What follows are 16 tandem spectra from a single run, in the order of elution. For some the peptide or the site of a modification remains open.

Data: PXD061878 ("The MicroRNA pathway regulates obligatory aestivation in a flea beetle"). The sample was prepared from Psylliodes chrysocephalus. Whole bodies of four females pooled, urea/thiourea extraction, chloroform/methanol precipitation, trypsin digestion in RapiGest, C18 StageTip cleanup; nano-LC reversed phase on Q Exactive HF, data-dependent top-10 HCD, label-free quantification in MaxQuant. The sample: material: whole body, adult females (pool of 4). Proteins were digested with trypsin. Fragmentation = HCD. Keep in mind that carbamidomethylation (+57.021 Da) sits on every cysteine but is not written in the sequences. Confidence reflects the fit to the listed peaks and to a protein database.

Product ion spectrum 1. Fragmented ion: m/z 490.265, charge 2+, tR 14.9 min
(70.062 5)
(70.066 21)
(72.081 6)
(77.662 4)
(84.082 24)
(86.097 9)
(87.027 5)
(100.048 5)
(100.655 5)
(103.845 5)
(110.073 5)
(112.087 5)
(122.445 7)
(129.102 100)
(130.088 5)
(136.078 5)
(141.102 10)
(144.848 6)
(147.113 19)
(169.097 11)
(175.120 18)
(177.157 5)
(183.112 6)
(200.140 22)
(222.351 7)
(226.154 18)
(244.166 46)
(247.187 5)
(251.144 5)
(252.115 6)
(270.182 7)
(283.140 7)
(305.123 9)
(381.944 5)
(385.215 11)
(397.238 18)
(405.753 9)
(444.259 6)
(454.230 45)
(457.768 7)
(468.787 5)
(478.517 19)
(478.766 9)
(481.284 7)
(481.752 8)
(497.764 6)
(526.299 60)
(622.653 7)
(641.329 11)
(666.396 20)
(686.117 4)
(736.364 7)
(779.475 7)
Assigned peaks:
- y1 +K, 147.113
- y2 +P, 244.166
- y5 +PNA, 526.299
- y6 +D, 641.329
- y7^2 +K, 385.215
- b4, 454.230
- b7 +PNA, 736.364
- y1-H2O, 129.102
- y1-NH3, 130.088
- y2-H2O, 226.154
- a2, 183.112
- prec-NH3^2, 481.752
- int PNA, 283.140
- imm P, 70.066
- imm V, 72.081
- imm K-NH3, 84.082
Peptide matches:
1. (pyro)-QVKDPNAPK (prob. 0.85)
Modified residues: cyclisation to pyroglutamate on the N-terminus; Theoretical neutral mass: 978.5134 Da; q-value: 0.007; From protein: HMG box domain-containing protein (PSYICH_LOCUS7776, A0A9P0GC46); Measured neutral mass: 978.515 Da

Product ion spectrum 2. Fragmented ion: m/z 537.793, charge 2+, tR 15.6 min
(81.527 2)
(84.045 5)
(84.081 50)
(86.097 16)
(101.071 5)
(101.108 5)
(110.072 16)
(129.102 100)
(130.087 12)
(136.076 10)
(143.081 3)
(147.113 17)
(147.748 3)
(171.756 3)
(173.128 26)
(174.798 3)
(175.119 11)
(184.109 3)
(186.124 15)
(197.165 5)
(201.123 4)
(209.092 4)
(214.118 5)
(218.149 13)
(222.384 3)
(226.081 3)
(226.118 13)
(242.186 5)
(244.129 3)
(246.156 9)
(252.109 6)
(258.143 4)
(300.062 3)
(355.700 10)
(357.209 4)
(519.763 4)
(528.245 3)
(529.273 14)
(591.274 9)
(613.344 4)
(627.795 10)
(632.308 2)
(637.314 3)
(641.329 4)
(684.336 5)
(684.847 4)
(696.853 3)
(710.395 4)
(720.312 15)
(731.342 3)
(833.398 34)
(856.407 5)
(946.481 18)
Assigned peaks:
- y1 +R, 175.119
- y2 +A, 246.156
- y5 +SEE, 591.274
- y6 +E, 720.312
- y7 +L, 833.398
- y8 +L, 946.481
- b2 +KL, 242.186
- a1, 101.108
- prec-NH3^2, 529.273
- imm E-H2O, 84.045
- imm K-NH3, 84.081
- imm L/I, 86.097
Peptide matches:
1. KLLESEEAR (prob. 0.95)
Modified residues: none; Theoretical neutral mass: 1073.5717 Da; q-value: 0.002; From protein: Lamin (PSYICH_LOCUS3194, A0A9P0CK42); Measured neutral mass: 1073.571 Da

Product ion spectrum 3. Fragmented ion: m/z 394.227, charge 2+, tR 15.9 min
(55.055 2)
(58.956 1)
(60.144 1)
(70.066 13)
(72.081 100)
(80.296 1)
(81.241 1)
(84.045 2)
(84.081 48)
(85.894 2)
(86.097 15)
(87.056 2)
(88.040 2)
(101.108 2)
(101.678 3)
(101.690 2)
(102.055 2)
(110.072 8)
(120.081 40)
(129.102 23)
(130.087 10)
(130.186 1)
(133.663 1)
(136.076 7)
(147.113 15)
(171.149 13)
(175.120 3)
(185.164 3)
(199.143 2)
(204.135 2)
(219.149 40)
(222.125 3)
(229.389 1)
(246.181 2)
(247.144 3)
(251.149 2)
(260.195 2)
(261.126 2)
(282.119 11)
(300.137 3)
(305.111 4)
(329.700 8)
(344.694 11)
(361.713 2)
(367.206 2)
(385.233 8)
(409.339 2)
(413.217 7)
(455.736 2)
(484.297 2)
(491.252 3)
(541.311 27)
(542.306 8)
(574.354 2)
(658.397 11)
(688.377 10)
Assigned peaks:
- y1 +K, 147.113
- y2 +I, 260.195
- y5 +GSH, 541.311
- y6 +F, 688.377
- y6^2, 344.694
- b2 +VF, 247.144
- y1-H2O, 129.102
- y1-NH3, 130.087
- a2, 219.149
- int HI, 251.149
- int GSH, 282.119
- imm V, 72.081
- imm K-NH3, 84.081
- imm L/I, 86.097
- imm K, 101.108
- imm H, 110.072
- imm F, 120.081
Peptide matches:
1. VFGSHIK (prob. 0.60)
Measured neutral mass: 786.439 Da

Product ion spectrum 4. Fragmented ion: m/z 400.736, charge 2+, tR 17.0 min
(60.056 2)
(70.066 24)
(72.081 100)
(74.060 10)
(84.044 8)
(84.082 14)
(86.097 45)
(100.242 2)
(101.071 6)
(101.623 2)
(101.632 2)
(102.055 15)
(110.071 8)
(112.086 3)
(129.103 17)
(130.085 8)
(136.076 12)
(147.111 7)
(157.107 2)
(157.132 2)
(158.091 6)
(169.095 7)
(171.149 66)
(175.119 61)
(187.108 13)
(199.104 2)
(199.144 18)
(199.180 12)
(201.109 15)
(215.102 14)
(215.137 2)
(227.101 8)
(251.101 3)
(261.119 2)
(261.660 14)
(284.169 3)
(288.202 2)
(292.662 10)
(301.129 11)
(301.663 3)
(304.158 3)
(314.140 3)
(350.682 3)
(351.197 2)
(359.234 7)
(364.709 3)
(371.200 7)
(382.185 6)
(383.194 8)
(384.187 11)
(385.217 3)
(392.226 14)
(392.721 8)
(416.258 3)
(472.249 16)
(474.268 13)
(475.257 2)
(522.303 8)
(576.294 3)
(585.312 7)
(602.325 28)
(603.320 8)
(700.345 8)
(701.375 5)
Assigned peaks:
- y1 +R, 175.119
- y2 +L, 288.202
- y3 +A, 359.234
- y4 +D, 474.268
- y5 +Q, 602.325
- y5^2, 301.663
- y6^2 +V, 351.197
- b2 +VV, 199.144
- y1-H2O, 157.107
- y1-NH3, 158.091
- y5-H2O^2, 292.662
- a2, 171.149
- prec-NH3^2, 392.226
- imm V, 72.081
- imm Q-NH3, 84.044
- imm L/I, 86.097
- imm Q, 101.071
- imm R-NH3, 112.086
Peptide matches:
1. VVQDALR (prob. 0.85)
Modified residues: none; Theoretical neutral mass: 799.4552 Da; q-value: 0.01; From protein: Serine protease K12H4.7 (PSYICH_LOCUS3289, A0A9P0CIB4); Measured neutral mass: 799.457 Da

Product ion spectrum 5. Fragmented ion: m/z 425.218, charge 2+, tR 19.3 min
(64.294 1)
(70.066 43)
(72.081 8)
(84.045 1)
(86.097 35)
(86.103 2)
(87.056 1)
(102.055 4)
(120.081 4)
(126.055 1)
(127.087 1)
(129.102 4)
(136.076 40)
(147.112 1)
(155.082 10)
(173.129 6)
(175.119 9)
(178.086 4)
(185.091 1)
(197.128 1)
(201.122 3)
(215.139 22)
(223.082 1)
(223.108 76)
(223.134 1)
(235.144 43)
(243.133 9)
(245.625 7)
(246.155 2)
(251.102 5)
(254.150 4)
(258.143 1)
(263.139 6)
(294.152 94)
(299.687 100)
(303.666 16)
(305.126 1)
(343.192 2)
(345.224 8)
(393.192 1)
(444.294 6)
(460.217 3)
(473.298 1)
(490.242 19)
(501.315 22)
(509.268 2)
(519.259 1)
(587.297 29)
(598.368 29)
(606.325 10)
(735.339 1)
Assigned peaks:
- y1 +R, 175.119
- y3 +SM, 393.192
- y4 +P, 490.242
- y4^2, 245.625
- y5 +P, 587.297
- y5^2, 294.152
- b2 +YV, 263.139
- a2, 235.144
- int PS, 185.091
- int VP, 197.128
- imm P, 70.066
- imm V, 72.081
- imm Y, 136.076
Peptide matches:
1. YVPPSMR (prob. 0.35)
Measured neutral mass: 848.421 Da

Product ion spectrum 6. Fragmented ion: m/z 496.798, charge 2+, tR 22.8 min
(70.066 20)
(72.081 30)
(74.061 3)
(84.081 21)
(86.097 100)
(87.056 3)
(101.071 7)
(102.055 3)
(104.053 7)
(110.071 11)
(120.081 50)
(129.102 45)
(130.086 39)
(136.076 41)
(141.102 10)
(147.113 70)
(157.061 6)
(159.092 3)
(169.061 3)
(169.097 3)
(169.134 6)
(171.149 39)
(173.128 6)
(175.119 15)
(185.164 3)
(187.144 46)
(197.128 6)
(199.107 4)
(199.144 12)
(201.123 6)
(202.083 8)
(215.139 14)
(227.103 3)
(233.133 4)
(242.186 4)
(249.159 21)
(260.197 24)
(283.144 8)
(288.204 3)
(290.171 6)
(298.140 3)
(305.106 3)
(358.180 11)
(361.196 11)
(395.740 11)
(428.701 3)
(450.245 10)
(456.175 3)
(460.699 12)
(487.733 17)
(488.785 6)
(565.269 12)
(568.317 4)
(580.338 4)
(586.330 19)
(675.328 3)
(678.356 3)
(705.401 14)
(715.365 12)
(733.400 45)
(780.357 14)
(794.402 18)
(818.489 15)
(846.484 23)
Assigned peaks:
- y1 +K, 147.113
- y2 +L, 260.197
- b6, 586.330
- b7 +F, 733.400
- b8 +L, 846.484
- y1-H2O, 129.102
- y1-NH3, 130.086
- y2-H2O, 242.186
- b6-H2O, 568.317
- a7, 705.401
- a8, 818.489
- imm T, 74.061
- imm K-NH3, 84.081
- imm L/I, 86.097
- imm F, 120.081
Peptide matches:
1. RLATGSFLK (prob. 0.40)
Measured neutral mass: 991.581 Da

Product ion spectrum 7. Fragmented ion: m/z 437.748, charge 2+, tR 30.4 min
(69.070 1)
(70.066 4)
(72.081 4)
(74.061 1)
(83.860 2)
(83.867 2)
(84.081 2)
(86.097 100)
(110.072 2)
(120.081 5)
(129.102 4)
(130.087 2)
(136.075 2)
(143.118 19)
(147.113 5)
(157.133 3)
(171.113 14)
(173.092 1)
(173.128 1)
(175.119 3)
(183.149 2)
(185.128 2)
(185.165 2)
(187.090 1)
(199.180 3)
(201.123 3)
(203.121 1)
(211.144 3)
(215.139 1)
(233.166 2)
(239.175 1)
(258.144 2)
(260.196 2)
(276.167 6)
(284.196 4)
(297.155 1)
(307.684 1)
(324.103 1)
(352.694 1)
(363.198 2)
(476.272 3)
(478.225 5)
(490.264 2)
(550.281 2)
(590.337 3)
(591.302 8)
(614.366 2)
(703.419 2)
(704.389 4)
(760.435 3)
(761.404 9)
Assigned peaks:
- y1 +K, 147.113
- y4 +SIE, 476.272
- y5 +D, 591.302
- y6 +I, 704.389
- y6^2, 352.694
- y7 +G, 761.404
- b2 +LG, 171.113
- b3 +I, 284.196
- y1-H2O, 129.102
- y1-NH3, 130.087
- y2-H2O, 258.144
- a2, 143.118
- int SI-CO, 173.128
- int SI, 201.123
- imm K-NH3, 84.081
- imm L/I, 86.097
Peptide matches:
1. LGIDSIEK (prob. 0.85)
Modified residues: none; Theoretical neutral mass: 873.4807 Da; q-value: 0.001; From protein: Phenylalanine--tRNA ligase beta subunit (PSYICH_LOCUS367, A0A9P0CI58); Measured neutral mass: 873.481 Da

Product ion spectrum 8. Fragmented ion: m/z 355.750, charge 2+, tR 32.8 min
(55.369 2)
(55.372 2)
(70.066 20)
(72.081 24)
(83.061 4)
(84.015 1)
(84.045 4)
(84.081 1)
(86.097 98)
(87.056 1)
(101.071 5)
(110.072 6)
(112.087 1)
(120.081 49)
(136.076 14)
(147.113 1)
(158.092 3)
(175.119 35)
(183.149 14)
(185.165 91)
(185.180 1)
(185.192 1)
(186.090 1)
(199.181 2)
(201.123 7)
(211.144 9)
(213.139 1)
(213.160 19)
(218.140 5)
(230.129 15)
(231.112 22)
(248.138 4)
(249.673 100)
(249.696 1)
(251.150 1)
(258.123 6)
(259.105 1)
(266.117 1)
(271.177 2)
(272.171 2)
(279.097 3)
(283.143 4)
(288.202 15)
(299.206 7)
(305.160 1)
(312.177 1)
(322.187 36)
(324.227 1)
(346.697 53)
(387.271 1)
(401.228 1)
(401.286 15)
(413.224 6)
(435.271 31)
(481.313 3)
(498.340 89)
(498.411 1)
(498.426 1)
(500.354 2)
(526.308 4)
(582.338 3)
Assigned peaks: none made
Peptide matches: unknown
Measured neutral mass: 709.485 Da

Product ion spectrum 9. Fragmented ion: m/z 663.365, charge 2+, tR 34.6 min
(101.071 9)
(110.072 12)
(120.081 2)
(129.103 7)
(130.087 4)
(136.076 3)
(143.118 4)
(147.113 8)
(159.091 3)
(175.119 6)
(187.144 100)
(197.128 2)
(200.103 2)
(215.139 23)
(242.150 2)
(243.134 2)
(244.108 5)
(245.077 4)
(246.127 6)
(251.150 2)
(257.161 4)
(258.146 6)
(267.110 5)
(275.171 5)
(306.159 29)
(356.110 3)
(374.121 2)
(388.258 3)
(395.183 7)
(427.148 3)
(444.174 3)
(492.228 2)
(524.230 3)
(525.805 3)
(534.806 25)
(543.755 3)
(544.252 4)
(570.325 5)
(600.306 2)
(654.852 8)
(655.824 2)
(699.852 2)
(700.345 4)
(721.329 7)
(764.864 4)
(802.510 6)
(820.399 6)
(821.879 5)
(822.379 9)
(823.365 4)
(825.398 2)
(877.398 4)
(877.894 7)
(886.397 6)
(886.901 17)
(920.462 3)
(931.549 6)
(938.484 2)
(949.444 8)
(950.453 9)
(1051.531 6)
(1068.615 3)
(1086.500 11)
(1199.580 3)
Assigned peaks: none made
Peptide matches: not identified
Measured neutral mass: 1324.715 Da
Seems to contain ions of: TLEDEAQLHEVTQADMR, charge 3, m/z 662.65; its peaks: y1 175.119, b2 215.139, y2 306.159, y6 721.329, y7 820.399, y8 949.444, y9 1086.500, y10 1199.580

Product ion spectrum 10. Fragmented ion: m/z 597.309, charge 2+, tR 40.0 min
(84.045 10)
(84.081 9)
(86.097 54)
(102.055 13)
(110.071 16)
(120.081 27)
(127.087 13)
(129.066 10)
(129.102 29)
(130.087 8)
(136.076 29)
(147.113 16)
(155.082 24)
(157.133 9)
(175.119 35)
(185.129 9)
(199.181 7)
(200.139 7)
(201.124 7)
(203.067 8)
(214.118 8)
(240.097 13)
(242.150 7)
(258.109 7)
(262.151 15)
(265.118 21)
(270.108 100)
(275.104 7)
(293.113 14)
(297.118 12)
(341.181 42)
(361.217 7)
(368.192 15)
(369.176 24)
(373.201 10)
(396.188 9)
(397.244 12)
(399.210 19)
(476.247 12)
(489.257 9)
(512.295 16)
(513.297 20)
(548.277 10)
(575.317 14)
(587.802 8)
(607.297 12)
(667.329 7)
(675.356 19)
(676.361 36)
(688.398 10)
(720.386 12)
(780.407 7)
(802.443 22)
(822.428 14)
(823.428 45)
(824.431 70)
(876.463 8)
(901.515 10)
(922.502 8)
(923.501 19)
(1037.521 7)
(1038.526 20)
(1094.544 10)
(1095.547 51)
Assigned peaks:
- y1 +R, 175.119
- y3 +SV, 361.217
- y4 +D, 476.247
- y5 +V, 575.317
- y6 +L, 688.398
- y7 +N, 802.443
- y8 +V, 901.515
- b2 +EY, 293.113
- b2-H2O, 275.104
- a1, 102.055
- a2, 265.118
- imm E-H2O, 84.045
- imm L/I, 86.097
- imm Y, 136.076
Peptide matches:
1. EYVNLVDSVR (prob. 0.90)
Modified residues: none; Theoretical neutral mass: 1192.6088 Da; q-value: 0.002; From protein: Protein pelota homolog (PSYICH_LOCUS4057, A0A9P0CQV7); Measured neutral mass: 1192.603 Da

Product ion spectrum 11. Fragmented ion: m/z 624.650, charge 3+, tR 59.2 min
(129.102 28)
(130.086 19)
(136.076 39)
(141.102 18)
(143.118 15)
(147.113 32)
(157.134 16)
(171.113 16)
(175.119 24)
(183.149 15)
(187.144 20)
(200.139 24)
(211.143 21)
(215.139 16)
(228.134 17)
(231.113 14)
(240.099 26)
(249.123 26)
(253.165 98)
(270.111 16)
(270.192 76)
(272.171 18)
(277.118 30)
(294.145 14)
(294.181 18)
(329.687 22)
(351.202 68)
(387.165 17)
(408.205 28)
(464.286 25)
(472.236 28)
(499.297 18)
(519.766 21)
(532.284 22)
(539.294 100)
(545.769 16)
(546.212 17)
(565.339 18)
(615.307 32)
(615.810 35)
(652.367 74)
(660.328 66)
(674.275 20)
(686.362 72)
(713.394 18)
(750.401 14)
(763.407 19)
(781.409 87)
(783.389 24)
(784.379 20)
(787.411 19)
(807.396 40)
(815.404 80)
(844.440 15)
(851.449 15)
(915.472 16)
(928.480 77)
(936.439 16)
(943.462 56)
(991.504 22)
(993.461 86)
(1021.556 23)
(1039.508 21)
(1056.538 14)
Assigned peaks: none made
Peptide matches: none found
Measured neutral mass: 1870.928 Da

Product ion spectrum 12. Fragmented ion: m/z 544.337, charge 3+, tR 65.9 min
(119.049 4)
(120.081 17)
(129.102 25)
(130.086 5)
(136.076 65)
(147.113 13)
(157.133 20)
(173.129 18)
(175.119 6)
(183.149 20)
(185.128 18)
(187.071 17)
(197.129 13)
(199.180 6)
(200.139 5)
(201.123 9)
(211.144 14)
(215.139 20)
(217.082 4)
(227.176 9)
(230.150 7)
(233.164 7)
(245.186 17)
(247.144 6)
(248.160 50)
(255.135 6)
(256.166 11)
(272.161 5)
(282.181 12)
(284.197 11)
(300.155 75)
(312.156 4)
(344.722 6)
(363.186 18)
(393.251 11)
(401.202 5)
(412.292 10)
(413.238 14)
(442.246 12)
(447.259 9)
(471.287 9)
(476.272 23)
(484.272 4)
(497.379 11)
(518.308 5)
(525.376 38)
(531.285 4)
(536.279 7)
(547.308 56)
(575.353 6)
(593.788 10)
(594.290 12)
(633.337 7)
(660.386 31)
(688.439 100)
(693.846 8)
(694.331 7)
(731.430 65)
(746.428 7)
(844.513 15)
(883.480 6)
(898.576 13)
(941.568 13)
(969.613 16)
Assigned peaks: none made
Peptide matches: none found
Measured neutral mass: 1629.989 Da

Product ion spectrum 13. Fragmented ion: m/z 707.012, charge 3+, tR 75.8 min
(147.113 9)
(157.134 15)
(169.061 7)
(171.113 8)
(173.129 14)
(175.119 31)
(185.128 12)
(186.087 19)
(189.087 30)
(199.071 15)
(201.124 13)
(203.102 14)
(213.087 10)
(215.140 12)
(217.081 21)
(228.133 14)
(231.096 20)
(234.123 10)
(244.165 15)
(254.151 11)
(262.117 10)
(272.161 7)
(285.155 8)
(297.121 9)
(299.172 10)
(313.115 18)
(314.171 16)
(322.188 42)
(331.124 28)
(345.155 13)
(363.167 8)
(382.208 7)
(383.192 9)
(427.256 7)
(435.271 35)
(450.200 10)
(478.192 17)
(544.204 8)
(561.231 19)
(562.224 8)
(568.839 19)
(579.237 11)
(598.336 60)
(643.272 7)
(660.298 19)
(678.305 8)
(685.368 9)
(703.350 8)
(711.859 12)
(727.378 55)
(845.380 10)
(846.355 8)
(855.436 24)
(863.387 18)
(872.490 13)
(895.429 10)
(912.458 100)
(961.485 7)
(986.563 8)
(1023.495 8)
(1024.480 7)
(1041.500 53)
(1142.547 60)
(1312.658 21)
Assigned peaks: none made
Peptide matches: unassigned
Measured neutral mass: 2118.014 Da

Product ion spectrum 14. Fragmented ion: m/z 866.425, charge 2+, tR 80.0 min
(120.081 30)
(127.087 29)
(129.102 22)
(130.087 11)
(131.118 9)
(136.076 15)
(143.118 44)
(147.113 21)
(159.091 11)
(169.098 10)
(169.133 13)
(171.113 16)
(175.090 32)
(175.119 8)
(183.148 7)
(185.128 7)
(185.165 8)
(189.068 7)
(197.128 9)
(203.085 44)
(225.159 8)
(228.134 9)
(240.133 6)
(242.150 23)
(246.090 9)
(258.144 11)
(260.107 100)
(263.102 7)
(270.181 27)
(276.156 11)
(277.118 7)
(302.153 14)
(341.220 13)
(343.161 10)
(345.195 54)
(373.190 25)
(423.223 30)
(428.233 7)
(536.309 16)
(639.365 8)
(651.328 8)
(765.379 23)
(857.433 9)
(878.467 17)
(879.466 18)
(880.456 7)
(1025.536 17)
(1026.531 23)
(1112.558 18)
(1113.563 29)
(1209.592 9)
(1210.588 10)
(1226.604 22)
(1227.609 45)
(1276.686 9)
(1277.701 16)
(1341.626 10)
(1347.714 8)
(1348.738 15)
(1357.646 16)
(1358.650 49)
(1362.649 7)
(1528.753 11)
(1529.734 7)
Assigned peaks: none made
Peptide matches: unknown
Measured neutral mass: 1730.835 Da

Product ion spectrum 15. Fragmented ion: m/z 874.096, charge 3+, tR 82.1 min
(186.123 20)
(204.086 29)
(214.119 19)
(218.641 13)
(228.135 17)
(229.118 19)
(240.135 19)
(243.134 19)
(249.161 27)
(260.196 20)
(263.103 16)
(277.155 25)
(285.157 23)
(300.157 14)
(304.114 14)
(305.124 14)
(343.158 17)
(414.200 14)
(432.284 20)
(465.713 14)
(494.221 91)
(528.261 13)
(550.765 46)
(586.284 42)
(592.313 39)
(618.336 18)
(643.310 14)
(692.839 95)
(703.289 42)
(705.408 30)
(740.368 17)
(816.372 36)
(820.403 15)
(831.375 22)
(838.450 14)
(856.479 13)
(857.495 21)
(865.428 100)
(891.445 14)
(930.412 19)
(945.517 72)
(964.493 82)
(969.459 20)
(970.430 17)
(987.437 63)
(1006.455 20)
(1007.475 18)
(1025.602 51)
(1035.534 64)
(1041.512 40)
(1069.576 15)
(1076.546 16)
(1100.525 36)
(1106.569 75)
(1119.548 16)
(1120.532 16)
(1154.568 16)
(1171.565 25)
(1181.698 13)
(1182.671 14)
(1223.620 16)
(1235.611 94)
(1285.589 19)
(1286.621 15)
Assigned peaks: none made
Peptide matches: no reliable match
Measured neutral mass: 2619.266 Da

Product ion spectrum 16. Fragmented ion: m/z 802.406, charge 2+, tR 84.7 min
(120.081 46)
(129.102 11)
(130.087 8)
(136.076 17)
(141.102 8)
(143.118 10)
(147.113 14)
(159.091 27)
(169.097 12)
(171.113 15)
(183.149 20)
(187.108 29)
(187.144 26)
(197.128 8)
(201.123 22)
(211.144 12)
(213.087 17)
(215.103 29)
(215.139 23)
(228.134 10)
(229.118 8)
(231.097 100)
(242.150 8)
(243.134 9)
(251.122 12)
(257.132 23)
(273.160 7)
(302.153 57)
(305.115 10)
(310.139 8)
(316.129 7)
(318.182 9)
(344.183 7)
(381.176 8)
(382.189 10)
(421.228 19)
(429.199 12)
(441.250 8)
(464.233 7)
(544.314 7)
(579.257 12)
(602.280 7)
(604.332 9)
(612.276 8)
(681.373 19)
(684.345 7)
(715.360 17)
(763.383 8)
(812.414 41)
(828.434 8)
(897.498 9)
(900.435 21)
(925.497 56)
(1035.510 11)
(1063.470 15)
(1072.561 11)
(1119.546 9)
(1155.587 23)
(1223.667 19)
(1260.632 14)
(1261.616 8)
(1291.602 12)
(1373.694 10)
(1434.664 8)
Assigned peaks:
- y2 +PD, 231.097
- y3 +L, 344.183
- y5 +HM, 612.276
- y10, 1155.587
- b2 +IG, 171.113
- b3 +M, 302.153
- b11, 1260.632
- b12 +L, 1373.694
- y2-H2O, 213.087
- a2, 143.118
- int HML, 382.189
- int PISFV, 544.314
- int PISFVH, 681.373
- imm F, 120.081
Peptide matches:
1. IGMFPISFVHMLPD (prob. 0.80)
Measured neutral mass: 1602.797 Da